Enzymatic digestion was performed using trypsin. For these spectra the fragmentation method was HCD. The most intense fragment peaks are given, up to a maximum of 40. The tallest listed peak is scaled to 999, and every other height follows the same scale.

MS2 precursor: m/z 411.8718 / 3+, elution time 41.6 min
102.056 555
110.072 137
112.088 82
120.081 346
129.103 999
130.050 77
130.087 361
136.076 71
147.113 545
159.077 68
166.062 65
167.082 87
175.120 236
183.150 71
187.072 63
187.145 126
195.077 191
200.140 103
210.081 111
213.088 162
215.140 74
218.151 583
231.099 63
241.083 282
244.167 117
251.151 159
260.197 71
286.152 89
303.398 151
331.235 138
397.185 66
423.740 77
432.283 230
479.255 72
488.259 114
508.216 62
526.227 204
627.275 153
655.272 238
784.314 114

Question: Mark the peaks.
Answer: y1 = 147.113, y2 = 218.151, y3 = 331.235, y4 = 432.283, y7++ = 423.740, y8++ = 488.259, y1-H2O = 129.103, y1-NH3 = 130.087, y2-H2O = 200.140, y8-H2O++ = 479.255, b2-H2O = 241.083, b4-H2O = 526.227, b5-H2O = 655.272, b6-H2O = 784.314, a1 = 102.056, a2 = 231.099, int(TI-CO) = 187.145, int(TI) = 215.140, int(ER) = 286.152, R-NH3 immonium = 112.088

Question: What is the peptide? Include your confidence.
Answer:
1. EEEREETIAK (0.99)

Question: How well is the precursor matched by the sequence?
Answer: That is an error of +4.1 ppm, since the calculated m/z is 411.8701.

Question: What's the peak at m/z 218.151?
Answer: What appears at m/z 218.151 is y2, namely the last 2 residues (AK), charge 1+.

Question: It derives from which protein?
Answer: Mitochondrial proton/calcium exchanger protein (Letm1, P91927), residues 508 to 517.

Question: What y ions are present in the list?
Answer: y1, y2, y3, y4, y7 and y8.